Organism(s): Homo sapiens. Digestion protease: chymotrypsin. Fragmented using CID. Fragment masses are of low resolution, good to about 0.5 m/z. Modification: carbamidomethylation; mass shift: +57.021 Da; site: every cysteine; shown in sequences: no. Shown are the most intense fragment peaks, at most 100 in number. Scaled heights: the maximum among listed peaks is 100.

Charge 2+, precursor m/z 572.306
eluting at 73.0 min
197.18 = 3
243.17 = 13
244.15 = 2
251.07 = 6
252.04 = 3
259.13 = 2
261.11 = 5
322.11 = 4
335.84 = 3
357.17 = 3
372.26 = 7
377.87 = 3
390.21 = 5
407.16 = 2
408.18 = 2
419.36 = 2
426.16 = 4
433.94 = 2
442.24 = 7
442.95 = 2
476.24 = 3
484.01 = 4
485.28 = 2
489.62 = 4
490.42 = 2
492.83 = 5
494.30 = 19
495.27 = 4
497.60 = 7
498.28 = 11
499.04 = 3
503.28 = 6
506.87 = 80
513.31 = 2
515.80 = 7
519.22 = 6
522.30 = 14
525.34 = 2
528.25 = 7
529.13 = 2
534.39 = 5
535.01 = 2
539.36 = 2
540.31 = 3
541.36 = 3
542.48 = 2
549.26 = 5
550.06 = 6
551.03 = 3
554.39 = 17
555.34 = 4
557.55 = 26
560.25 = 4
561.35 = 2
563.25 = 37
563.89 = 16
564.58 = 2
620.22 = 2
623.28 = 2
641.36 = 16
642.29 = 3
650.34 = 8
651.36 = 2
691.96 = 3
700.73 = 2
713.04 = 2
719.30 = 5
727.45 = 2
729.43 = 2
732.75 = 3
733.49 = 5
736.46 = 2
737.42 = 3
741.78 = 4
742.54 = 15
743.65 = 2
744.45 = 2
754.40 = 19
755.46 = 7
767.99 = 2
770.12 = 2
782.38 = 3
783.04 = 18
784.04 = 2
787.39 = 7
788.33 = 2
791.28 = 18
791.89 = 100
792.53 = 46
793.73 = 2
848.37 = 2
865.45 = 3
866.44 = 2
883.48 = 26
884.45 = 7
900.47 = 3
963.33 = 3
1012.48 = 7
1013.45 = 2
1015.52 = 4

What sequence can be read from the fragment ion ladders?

The neutral mass calculated from the precursor m/z 572.306 and charge 2+ is 1142.597 Da.

Beginning at water plus a proton (19.018), read the y ions from the C-terminus:
y2 261.11: +242.09 = a mass that would fit E + L/I, or K/Q + N
y3 390.21: +129.10 = E
y4 503.28: +113.07 = L/I
y5 650.34: +147.06 = F
y6 787.39: +137.05 = H
y7 900.47: +113.08 = L/I
y8 1015.52: +115.05 = D
From: last y ion; to: whole peptide (MH+); difference: 128.08 = K/Q

Beginning at a proton (1.007), read the b ions from the N-terminus:
b? 357.17: +356.16 = a gap that this step does not resolve
b? 494.30: +137.13 = H
b? 641.36: +147.06 = F
b? 754.40: +113.04 = L/I
b? 883.48: +129.08 = E
b? 1012.48: +129.00 = E
Last b -> MH+ - H2O (whole peptide): 113.11 = L/I

The peptide matched here is KDLHFLEEL; its mass is calculated as 1142.597 Da. Caveat: nothing in these steps tells L from I or K from Q.

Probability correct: 0.99
Peak labels:
y2-H2O 243.17
y2 261.11
b3 357.17
y3-H2O 372.26
y3 390.21
b4-H2O 476.24
y4-H2O 485.28
b4 494.30
b4 isotope 495.27
y4 503.28
b8 2+ 506.87
precursor-H2O 2+ 563.25
b5 641.36
b5 isotope 642.29
y5 650.34
y5 isotope 651.36
b6-NH3 737.42
b6 754.40
b6 isotope 755.46
y6 787.39
y6 isotope 788.33
b7-H2O 865.45
b7 883.48
b7 isotope 884.45
y7 900.47
b8 1012.48
b8 isotope 1013.45
y8 1015.52